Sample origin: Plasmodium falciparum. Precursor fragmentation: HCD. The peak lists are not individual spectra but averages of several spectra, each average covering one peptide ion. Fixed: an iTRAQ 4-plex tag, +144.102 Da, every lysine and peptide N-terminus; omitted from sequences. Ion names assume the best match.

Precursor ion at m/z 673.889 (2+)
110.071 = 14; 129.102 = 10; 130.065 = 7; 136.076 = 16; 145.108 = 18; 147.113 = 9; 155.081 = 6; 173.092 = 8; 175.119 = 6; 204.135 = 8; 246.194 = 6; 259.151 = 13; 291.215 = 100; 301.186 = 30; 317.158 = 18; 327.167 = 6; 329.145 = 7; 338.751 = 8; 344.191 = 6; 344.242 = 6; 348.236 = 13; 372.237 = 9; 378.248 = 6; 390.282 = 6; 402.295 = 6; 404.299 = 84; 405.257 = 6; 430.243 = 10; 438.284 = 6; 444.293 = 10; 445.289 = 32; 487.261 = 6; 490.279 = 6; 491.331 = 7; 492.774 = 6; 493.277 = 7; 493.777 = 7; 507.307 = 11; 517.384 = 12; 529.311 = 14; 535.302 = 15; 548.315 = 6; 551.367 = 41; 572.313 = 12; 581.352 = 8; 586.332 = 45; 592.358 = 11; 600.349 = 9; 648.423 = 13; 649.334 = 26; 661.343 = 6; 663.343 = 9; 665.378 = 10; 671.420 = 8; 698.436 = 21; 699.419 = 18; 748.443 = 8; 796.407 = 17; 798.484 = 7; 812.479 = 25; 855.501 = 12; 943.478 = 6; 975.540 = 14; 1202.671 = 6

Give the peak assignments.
{"136.076": "imm Y", "145.108": "intact tag", "259.151": "b1", "291.215": "y1", "344.242": "a2", "372.237": "b2", "404.299": "y2", "507.307": "a3", "535.302": "b3", "551.367": "y3", "665.378": "parent-17^2+", "698.436": "y4", "796.407": "b5", "812.479": "y5", "943.478": "b6", "975.540": "y6"}

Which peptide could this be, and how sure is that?
NLYNFFLK
Confidence: near certain, 99%
Alternatives: n/a

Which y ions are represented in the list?
y1, y2, y3, y4, y5 and y6.

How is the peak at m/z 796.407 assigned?
m/z 796.407 corresponds to b5, i.e. the first 5 residues (NLYNF), charge 1+.

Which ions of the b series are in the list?
b1, b2, b3, b5 and b6.